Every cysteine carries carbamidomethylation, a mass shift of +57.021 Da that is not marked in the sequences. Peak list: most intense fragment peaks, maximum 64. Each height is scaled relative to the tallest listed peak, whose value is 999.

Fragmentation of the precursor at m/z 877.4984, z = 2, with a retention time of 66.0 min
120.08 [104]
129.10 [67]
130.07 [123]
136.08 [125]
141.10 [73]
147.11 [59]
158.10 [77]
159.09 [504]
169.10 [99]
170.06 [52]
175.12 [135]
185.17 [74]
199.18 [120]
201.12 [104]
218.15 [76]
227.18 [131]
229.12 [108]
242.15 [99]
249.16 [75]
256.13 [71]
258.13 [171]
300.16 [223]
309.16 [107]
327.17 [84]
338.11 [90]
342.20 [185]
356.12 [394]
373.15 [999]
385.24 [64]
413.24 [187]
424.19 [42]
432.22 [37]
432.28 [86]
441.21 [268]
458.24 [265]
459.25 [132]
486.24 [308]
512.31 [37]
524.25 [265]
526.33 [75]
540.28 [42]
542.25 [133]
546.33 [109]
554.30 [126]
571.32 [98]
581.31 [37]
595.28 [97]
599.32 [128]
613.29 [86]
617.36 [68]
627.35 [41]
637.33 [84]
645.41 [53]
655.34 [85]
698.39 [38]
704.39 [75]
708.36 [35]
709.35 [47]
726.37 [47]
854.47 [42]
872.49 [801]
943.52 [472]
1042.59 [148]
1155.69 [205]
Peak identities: 147.11 y_1+ +K | 218.15 y_2+ +A | 432.28 y_4+ +TI | 546.33 y_5+ +N | 617.36 y_6+ +A | 704.39 y_7+ +S | 872.49 y_9+ +PA | 943.52 y_10+ +A | 1042.59 y_11+ +V | 1155.69 y_12+ +L | 258.13 b_2+ +WA | 373.15 b_3+ +D | 486.24 b_4+ +L | 599.32 b_5+ +I | 129.10 y_1-H2O+ | 201.12 y_2-NH3+ | 854.47 y_9-H2O+ | 581.31 b_5-H2O+ | 458.24 a_4+ | 571.32 a_5+ | 141.10 AP-CO internal | 169.10 AP internal | 199.18 LI-CO internal | 227.18 LI internal | 229.12 DL internal | 256.13 PAS internal | 300.16 ADL internal | 327.17 APAS internal | 342.20 DLI internal | 413.24 ADLI internal | 441.21 PASAN internal | 542.25 PASANT internal | 159.09 immonium W
Proposed sequence: WADLILVAPASANTIAK 0.99
Chemical formula: C81H132N20O23
Monoisotopic mass: 1752.9774 Da
Mass error: +2.8 ppm
Bond coverage: 13 of 16
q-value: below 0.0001
Neutral mass: 1752.982 Da
Order taken from the database: W1-A2, P9-A10, T14-I15

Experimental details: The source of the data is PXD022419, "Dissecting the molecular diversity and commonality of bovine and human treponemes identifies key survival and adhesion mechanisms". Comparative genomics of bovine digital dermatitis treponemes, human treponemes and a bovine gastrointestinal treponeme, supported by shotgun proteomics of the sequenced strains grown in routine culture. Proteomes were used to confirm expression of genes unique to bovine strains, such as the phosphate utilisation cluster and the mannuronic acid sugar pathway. Sample details: material: cell pellet. The protease used was trypsin. The data come from Q Exactive.